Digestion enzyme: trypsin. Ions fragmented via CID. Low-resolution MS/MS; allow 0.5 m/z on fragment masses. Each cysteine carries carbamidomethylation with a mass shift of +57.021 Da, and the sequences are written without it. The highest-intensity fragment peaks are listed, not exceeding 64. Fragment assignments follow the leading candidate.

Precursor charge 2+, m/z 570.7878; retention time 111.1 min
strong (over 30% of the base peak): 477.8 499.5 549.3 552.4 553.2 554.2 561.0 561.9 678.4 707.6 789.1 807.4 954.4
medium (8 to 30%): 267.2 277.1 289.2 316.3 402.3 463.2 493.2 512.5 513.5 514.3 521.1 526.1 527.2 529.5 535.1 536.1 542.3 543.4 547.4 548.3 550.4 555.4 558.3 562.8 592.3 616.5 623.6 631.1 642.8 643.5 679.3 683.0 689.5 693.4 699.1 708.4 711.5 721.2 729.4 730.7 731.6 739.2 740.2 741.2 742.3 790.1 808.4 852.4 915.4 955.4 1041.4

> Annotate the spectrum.
289.2 -> y2; 402.3 -> y3; 549.3 -> y4; 678.4 -> y5; 807.4 -> y6; 954.4 -> y7; 477.8 -> y7++; 1041.4 -> y8; 463.2 -> b4; 592.3 -> b5; 739.2 -> b6; 852.4 -> b7; 316.3 -> b3-H2O; 561.9 -> precursor-H2O++; 550.4 -> y4 M+1; 679.3 -> y5 M+1; 808.4 -> y6 M+1; 955.4 -> y7 M+1

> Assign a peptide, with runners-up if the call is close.
- VSFEEFLNR (confident)

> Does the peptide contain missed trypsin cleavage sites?
No, none.

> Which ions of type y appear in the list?
y2, y3, y4, y5, y6, y7 and y8.

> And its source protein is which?
Band 7 domain-containing protein (CGI_10010609, K1PWB8), residues 258 to 266; the same sequence is also encoded elsewhere (other genes: 3).

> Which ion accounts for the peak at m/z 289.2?
That peak, m/z 289.2, is y2: the last 2 residues (NR), charge 1+.